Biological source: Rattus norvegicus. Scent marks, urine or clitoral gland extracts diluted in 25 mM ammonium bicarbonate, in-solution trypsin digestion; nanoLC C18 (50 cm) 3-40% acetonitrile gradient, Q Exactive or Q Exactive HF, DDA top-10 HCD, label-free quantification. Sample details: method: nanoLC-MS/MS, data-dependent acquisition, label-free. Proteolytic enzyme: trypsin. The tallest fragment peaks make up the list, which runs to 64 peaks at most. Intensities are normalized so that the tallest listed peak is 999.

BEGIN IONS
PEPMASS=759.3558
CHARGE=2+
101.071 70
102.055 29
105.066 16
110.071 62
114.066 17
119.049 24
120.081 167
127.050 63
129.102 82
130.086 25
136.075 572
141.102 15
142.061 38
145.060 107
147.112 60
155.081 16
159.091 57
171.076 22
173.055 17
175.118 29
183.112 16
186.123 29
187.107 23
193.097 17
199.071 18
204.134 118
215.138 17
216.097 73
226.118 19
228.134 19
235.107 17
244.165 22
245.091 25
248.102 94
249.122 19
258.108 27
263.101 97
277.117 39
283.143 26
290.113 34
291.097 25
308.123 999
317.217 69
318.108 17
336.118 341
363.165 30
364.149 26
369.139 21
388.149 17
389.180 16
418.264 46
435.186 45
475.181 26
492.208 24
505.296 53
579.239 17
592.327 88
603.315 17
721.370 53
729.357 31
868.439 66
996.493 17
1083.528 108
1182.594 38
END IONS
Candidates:
* (cam)-DYVSQFESSTLGK - favoured
* D(cam)YVSQFESSTLGK - outside chance
Same sequence; the site is what is uncertain.
Protein: Apolipoprotein A-I (Apoa1, P04639) | Location: 51-63 | Species: Rattus norvegicus | Neutral mass: 1516.697 Da
Labelled peaks (first sequence): 147.112 [y1]; 204.134 [y2]; 317.217 [y3]; 418.264 [y4]; 505.296 [y5]; 592.327 [y6]; 721.370 [y7]; 868.439 [y8]; 996.493 [y9]; 1083.528 [y10]; 1182.594 [y11]; 173.055 [b1]; 336.118 [b2]; 435.186 [b3]; 129.102 [y1-H2O]; 130.086 [y1-NH3]; 186.123 [y2-H2O]; 187.107 [y2-NH3]; 318.108 [b2-H2O]; 145.060 [a1]; 308.123 [a2]; 215.138 [int TL]; 216.097 [int SQ]; 249.122 [int FE-CO]; 277.117 [int FE]; 363.165 [int SQF]; 364.149 [int FES]; 492.208 [int SQFE]; 101.071 [Q immonium]; 102.055 [E immonium]; 120.081 [F immonium]; 136.075 [Y immonium]